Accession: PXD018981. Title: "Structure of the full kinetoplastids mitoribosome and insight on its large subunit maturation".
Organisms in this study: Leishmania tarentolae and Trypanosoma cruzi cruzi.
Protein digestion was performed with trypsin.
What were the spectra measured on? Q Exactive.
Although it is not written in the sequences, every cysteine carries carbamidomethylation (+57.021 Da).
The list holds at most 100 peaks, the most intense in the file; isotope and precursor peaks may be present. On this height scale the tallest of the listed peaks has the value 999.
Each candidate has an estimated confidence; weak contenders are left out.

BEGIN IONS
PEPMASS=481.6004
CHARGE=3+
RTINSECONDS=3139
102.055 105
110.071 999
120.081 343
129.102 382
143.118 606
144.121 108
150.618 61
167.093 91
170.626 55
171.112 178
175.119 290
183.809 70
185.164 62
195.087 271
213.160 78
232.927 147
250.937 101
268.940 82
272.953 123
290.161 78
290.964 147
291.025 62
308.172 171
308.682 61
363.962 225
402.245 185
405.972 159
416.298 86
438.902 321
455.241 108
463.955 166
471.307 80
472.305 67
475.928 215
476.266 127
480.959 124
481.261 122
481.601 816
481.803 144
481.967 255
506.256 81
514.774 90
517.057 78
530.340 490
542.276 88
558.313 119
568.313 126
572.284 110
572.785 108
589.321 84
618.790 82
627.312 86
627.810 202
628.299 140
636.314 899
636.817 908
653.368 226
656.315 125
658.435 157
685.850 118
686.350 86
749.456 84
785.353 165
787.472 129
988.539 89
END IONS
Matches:
1. HGIFSNEKNIRK - 99%
Mods: none | Precursor mass error: +0.3 ppm | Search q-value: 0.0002 | Residues the ladder does not order: I10-K12
Assignments: [(102.06, "imm E"), (110.07, "imm H"), (120.08, "imm F"), (129.10, "y1-H2O+"), (167.09, "a2+"), (195.09, "b2+"), (290.16, "b3-H2O+"), (308.17, "b3+"), (416.30, "y3+"), (455.24, "b4+"), (475.93, "p-NH3+++"), (476.27, "p-NH3+++ M+1"), (481.60, "p+++"), (530.34, "y4+"), (542.28, "b5+"), (568.31, "y9++"), (653.37, "y11++"), (656.32, "b6+"), (658.44, "y5+"), (785.35, "b7+"), (787.47, "y6+")]